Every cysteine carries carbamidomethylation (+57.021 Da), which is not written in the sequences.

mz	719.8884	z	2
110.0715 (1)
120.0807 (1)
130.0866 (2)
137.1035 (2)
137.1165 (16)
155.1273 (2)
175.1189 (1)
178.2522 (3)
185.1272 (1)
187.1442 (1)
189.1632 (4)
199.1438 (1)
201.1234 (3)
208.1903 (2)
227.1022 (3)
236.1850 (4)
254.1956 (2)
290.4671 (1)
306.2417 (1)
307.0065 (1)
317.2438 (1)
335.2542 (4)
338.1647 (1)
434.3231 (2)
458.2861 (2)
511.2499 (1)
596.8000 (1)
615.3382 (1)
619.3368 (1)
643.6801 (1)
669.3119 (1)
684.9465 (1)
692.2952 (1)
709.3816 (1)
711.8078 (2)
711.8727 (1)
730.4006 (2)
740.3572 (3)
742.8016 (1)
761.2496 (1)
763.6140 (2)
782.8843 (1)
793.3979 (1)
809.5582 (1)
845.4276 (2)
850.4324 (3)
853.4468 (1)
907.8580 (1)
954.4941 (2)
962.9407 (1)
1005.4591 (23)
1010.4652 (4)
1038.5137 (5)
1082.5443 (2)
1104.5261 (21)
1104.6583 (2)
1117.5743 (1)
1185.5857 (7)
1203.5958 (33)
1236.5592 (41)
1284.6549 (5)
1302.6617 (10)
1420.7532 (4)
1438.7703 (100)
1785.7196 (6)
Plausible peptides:
#1 K(+8.01)VVVCDNGTGFVK(+8.01): very strong
Formula: C50[13C]12H103N13[15N]4O19S | Monoisotopic mass: 1437.7621 Da | Mass error: +0.1 ppm | Backbone bonds with an ion: 10 of 12 | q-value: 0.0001 | Protein: Actin-related protein 2 (ACTR2, P61160) | Location: 7-19 | Organism: Homo sapiens | Order taken from the database: N7-T9
Fragment assignments: 155.1273 -> y1 +K(+8.01) | 254.1956 -> y2 +V | 458.2861 -> y4 +GF | 730.4006 -> y7 +NGT | 845.4276 -> y8 +D | 1005.4591 -> y9 +C | 1104.5261 -> y10 +V | 1203.5958 -> y11 +V | 1302.6617 -> y12 +V | 236.1850 -> b2 +K(+8.01)V | 335.2542 -> b3 +V | 434.3231 -> b4 +V | 709.3816 -> b6 +CD | 1038.5137 -> b10 | 1185.5857 -> b11 +F | 1284.6549 -> b12 +V | 137.1165 -> y1-H2O | 317.2438 -> b3-H2O | 511.2499 -> b10-NH3^2 | 208.1903 -> a2 | 1438.7703 -> p | 120.0807 -> immonium F

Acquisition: Sampled organism(s): Homo sapiens. Sample conditions: strain: Jurkat T cells with heavy-labelled Raji B cells; material: PD-1-OST affinity-purified complexes from cell lysate; extract: Strep-Tactin affinity purification. Protein digestion was performed with trypsin. Note that the instrument was Orbitrap Fusion Lumos. Note that fragments of known charge are reported as if singly charged.